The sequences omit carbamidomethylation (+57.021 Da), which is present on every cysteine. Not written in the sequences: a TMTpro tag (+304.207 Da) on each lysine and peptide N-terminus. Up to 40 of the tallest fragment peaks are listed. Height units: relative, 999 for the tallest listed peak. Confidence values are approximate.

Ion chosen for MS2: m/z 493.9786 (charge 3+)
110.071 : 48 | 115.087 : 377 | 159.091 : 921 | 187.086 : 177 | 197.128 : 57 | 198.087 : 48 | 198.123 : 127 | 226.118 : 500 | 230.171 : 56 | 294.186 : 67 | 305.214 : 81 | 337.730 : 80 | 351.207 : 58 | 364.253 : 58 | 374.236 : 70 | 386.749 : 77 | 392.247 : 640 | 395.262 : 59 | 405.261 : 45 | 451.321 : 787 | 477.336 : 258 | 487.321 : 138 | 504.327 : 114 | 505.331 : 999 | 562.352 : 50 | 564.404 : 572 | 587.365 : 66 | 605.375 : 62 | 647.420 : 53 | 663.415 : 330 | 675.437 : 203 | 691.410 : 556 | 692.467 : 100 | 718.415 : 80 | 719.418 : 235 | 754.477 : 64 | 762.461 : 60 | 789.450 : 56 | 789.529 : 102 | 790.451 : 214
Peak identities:
m/z 505.331: b2
m/z 159.091: immonium W
m/z 451.321: y1
m/z 564.404: y2
m/z 691.410: b3
m/z 226.118: int(APG)
m/z 663.415: a3
m/z 477.336: a2
m/z 487.321: b2-H2O
m/z 305.214: whole tag
m/z 386.749: y5-NH3++
m/z 395.262: y5++
Matches:
#1 VTWAPGLK - fairly confident, 95%
Mods: only the fixed ones | Elemental formula: C58[13C]14H116N12[15N]4O16 | Theoretical neutral mass: 1478.9106 Da | Error: +2.3 ppm | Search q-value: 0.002 | Source protein: Integrator complex assembly factor WDR73 (WDR73, Q6P4I2) | Position in protein: 281-288 | Measured neutral mass: 1478.914 Da

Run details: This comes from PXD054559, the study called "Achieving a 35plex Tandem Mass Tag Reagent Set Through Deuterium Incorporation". The biological material was derived from Homo sapiens. enzyme=trypsin. Fragmentation used: HCD.